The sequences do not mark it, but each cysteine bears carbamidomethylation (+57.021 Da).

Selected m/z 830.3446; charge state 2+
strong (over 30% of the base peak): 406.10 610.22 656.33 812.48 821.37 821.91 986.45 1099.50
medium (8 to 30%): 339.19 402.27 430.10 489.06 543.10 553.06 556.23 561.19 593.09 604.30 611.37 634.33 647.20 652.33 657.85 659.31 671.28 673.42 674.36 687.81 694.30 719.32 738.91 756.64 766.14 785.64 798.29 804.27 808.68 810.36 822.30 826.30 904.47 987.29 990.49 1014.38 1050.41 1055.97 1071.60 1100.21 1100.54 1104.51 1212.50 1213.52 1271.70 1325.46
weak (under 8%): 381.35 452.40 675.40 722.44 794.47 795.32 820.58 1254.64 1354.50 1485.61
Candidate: ESACILCSEGFACR (very high)
Mods: only the fixed ones
Formula: C66H106N20O24S3
Precursor mass error: -6.3 ppm
Intensity explained: 56%
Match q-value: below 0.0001
Protein: TIR domain-containing protein (AB1Y20_005755, A0AB34J0N1)
Residues: 276-289
Observed mass: 1658.675 Da
Residues the ladder does not order: E1-S2, A3-C4, S8-E9
Fragment annotation: 406.10 [y3], 430.10 [b4-18], 543.10 [b5-18], 553.06 [y4], 561.19 [b5], 610.22 [y5], 611.37 [y5 isotope], 656.33 [b6-18], 674.36 [b6], 675.40 [b6 isotope], 722.44 [y12^2], 821.37 [precursor-18^2], 826.30 [y7], 986.45 [y8], 987.29 [y8 isotope], 1050.41 [b9], 1099.50 [y9], 1212.50 [y10], 1213.52 [y10 isotope], 1254.64 [b11], 1325.46 [b12], 1354.50 [y11-18], 1485.61 [b13]

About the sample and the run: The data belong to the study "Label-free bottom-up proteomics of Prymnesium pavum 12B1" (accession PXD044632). The specimen is from Prymnesium parvum. The sample: strain: 12B1; material: lyophilized cell pellet; extract: tryptic peptides (urea/SDS lysate). Proteins were cut into peptides with trypsin. Spectra were recorded on Orbitrap Fusion using CID fragmentation. Fragment masses are of low resolution, good to about 0.5 m/z.